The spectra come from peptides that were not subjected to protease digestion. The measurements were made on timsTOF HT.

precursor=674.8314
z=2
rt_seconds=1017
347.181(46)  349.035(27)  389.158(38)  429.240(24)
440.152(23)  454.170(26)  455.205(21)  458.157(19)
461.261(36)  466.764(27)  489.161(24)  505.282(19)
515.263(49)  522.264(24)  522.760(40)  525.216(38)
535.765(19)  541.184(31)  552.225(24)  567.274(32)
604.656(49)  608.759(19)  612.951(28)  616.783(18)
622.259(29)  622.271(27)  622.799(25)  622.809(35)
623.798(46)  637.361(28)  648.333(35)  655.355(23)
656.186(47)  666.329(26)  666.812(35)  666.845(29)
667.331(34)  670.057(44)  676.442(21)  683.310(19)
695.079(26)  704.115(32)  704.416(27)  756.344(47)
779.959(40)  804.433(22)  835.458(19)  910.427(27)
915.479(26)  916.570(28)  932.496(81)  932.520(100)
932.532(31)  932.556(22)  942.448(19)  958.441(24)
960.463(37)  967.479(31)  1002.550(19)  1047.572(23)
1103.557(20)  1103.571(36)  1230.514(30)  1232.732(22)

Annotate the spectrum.
466.764 [y8^2]; 505.282 [y4]; 515.263 [y9-NH3^2]; 666.329 [p-NH3^2]; 704.416 [y6]; 835.458 [y7]; 915.479 [y8-NH3]; 932.496 [y8]; 958.441 [b9]; 1103.571 [y10]

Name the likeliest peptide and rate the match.
1. NMGNPMAKNLMK: secure

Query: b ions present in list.
b9.